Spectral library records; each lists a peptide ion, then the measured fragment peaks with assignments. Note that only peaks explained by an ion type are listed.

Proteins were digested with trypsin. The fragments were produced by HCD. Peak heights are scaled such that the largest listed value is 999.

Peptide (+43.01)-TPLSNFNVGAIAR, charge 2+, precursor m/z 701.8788
  120.0809 | 75 imm F
  173.1285 | 24 internal-LS-28
  175.1190 | 110 y1
  183.1493 | 442 internal-PL-28
  201.1237 | 30 internal-LS
  202.0820 | 22 internal-SN
  211.1441 | 185 internal-PL
  224.1032 | 142 b2-18
  229.1299 | 16 y2-17
  242.1134 | 37 b2
  246.1561 | 69 y2
  280.1653 | 30 internal-PLS-18
  298.1763 | 108 internal-PLS
  327.2028 | 18 a3
  355.1972 | 16 b3
  359.2407 | 38 y3
  412.2197 | 55 internal-PLSN
  430.2772 | 32 y4
  487.2989 | 306 y5
  559.2891 | 36 internal-PLSNF
  586.3672 | 141 y6
  620.8432 | 67 y12-18^2
  621.3359 | 59 y12-17^2
  629.8488 | 162 y12^2
  673.3307 | 19 internal-PLSNFN
  683.3836 | 21 y7-17
  847.4791 | 268 y8
  944.4979 | 37 y9-17
  961.5219 | 328 y9
  1030.5435 | 40 y10-18
  1031.5283 | 84 y10-17
  1048.5535 | 999 y10
  1143.6240 | 17 y11-18
  1144.6108 | 31 y11-17
  1161.6377 | 277 y11
  1258.6903 | 38 y12
Assignment confidence: good

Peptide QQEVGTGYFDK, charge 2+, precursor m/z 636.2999
  101.0710 | 363 a1
  102.0551 | 241 imm E
  120.0809 | 522 imm F
  129.1024 | 501 y1-18
  130.0864 | 392 y1-17
  136.0759 | 538 imm Y
  147.1130 | 594 y1
  159.0767 | 84 internal-GT
  239.1144 | 276 b2-18
  240.0983 | 866 b2-17
  244.1291 | 76 y2-18
  257.1248 | 107 b2
  262.1401 | 479 y2
  368.1570 | 249 b3-18
  369.1412 | 508 b3-17
  409.2090 | 478 y3
  467.2258 | 108 b4-18
  572.2711 | 124 y4
  627.2944 | 455 p-18^2
  629.2935 | 287 y5
  682.3157 | 191 b7-18
  730.3412 | 208 y6
  769.3518 | 133 y7-18
  787.3632 | 999 y7
  845.3801 | 224 b8-18
  886.4318 | 398 y8
  992.4501 | 70 b9-18
  997.4631 | 116 y9-18
  1015.4749 | 295 y9
  1107.4750 | 116 b10-18
Assignment confidence: firm

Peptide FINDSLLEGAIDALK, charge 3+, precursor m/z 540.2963
  102.0550 | 576 imm E
  120.0809 | 999 imm F
  129.1023 | 272 y1-18
  130.0862 | 169 y1-17
  147.1128 | 263 y1
  233.1652 | 349 a2
  260.1972 | 138 y2
  261.1596 | 166 b2
  300.1552 | 190 internal-LEG
  331.2340 | 225 y3
  430.1952 | 102 internal-INDS
  446.2615 | 395 y4
  559.2534 | 191 b5-18
  559.3466 | 236 y5
  577.2629 | 236 b5
  630.3804 | 135 y6
  672.3349 | 112 b6-18
  687.4039 | 718 y7
  690.3462 | 139 b6
  798.4362 | 109 y8-18
  816.4472 | 420 y8
  929.5280 | 121 y9
Assignment confidence: firm